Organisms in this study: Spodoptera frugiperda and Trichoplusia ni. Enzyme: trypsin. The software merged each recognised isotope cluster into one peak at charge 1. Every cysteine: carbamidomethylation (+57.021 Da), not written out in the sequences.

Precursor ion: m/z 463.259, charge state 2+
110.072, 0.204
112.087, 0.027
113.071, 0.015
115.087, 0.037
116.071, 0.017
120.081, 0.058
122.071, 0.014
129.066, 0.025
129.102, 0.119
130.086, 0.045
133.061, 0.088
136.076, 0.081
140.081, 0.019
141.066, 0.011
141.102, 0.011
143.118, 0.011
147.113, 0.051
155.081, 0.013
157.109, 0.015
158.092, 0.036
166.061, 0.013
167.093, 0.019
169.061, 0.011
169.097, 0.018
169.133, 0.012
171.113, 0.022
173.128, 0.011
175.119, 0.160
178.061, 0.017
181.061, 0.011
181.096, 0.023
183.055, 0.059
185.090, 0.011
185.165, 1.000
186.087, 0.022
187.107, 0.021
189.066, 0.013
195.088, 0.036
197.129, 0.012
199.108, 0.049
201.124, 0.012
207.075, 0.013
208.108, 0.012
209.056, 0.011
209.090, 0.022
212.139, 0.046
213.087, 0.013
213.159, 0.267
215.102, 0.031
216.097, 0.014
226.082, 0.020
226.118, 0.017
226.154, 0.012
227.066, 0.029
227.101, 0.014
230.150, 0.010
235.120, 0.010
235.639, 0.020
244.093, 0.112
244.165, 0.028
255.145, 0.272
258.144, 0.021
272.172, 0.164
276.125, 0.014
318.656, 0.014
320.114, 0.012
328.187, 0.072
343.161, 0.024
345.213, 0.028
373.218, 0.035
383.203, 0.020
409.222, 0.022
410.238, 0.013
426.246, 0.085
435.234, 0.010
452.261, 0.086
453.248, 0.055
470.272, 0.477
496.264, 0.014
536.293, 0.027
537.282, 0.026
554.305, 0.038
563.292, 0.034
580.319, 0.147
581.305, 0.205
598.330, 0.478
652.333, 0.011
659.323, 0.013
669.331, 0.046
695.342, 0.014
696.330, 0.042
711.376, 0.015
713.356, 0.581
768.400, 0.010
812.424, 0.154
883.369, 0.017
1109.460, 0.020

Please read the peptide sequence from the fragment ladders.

Precursor record: m/z 463.259 | charge 2+ | neutral mass 924.503 Da.

y ladder from the C-terminus, baseline water + proton = 19.018:
y1 175.119: +156.101 = R
y2 272.172: +97.053 = P
y3 373.218: +101.046 = T
y4 470.272: +97.054 = P
y5 598.330: +128.058 = Q
y6 713.356: +115.026 = D
y7 812.424: +99.068 = V
Whole peptide (MH+) minus the last y ion: 113.09 = L/I

In the b series, reading runs from the N-terminus and begins at a proton (1.007):
b2 213.159: +212.152 = maybe L/I + V; order not shown
b3 328.187: +115.028 = D

The peptide IVDQPTPR is the match, with a theoretical mass of 924.503 Da. The steps do not tell L from I, so the letters chosen there are not shown by the ladders.

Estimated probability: 99%
Peak identities: 112.087 imm. R-NH3; 157.109 y1-H2O; 158.092 y1-NH3; 171.113 int. PT-CO; 175.119 y1; 181.096 int. PT-H2O; 185.165 a2; 187.107 int. VD-CO; 199.108 int. PT; 213.159 b2; 215.102 int. VD; 216.097 int. DQ-CO; 226.118 int. QP; 235.639 y4 2+; 244.093 int. DQ; 255.145 y2-NH3; 272.172 y2; 328.187 b3; 343.161 int. VDQ; 373.218 y3; 452.261 y4-H2O; 453.248 y4-NH3; 470.272 y4; 580.319 y5-H2O; 581.305 y5-NH3; 598.330 y5; 695.342 y6-H2O; 696.330 y6-NH3; 713.356 y6; 812.424 y7